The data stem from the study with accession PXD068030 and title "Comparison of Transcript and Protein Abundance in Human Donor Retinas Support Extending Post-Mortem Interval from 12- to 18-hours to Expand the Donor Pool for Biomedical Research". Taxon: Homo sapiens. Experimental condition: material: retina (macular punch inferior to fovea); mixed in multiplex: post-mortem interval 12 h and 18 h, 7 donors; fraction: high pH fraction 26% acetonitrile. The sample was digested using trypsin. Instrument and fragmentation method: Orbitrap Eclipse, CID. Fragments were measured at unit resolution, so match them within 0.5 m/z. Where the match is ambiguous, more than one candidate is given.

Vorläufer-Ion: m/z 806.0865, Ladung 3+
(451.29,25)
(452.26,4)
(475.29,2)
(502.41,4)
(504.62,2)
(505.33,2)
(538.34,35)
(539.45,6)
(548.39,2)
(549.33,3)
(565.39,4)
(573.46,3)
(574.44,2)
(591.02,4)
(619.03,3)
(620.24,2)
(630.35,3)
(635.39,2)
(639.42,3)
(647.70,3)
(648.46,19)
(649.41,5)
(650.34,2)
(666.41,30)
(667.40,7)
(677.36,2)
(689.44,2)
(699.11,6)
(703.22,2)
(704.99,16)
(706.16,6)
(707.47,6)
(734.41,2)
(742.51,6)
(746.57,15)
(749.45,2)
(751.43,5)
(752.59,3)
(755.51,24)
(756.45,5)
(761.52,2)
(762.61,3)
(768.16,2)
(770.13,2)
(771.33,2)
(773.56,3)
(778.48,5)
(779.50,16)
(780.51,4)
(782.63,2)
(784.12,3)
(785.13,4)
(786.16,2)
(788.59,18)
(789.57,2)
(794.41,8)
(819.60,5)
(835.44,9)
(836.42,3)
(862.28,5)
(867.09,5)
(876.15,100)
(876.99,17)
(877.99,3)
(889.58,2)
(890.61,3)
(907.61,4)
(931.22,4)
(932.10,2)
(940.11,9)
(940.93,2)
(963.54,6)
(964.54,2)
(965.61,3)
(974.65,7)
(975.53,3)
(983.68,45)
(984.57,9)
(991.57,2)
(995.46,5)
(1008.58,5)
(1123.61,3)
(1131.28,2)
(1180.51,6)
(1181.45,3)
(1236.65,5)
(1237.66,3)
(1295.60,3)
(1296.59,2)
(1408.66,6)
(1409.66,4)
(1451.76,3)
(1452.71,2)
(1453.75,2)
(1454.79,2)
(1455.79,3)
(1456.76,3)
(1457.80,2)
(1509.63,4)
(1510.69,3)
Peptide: (tmtpro)-GLC(cam)AEC(cam)GQDLTQLQSK(tmtpro)
Confidence: 0.99
Modifications: a TMTpro tag on the N-terminus, carbamidomethylation on C3, carbamidomethylation on C6 and a TMTpro tag on K16 | Molecular formula: C88[13C]14H172N24[15N]4O34S2 | Calculated monoisotopic mass: 2415.2383 Da | Share of listed intensity explained: 64% | Bonds covered: 12 of 15 | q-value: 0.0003 | From protein: RNA polymerase II subunit A C-terminal domain phosphatase (CTDP1, Q9Y5B0) | Location: 122-137 | Protein's organism: Homo sapiens
Explained peaks: 451.29 (y1), 452.26 (y1 isotope), 475.29 (b2), 538.34 (y2), 539.45 (y2 isotope), 619.03 (y8 2+), 635.39 (b3), 648.46 (b9 2+), 666.41 (y3), 667.40 (y3 isotope), 704.99 (b10 2+), 746.57 (b11-H2O 2+), 755.51 (b11 2+), 761.52 (y4-H2O), 779.50 (y4), 780.51 (y4 isotope), 835.44 (b5), 836.42 (b5 isotope), 876.15 (b13 2+), 889.58 (y5-H2O), 907.61 (y5), 940.11 (b14 2+), 983.68 (b15 2+), 995.46 (b6), 1008.58 (y6), 1180.51 (b8), 1181.45 (b8 isotope), 1236.65 (y8), 1237.66 (y8 isotope), 1295.60 (b9), 1296.59 (b9 isotope), 1408.66 (b10), 1409.66 (b10 isotope), 1509.63 (b11), 1510.69 (b11 isotope)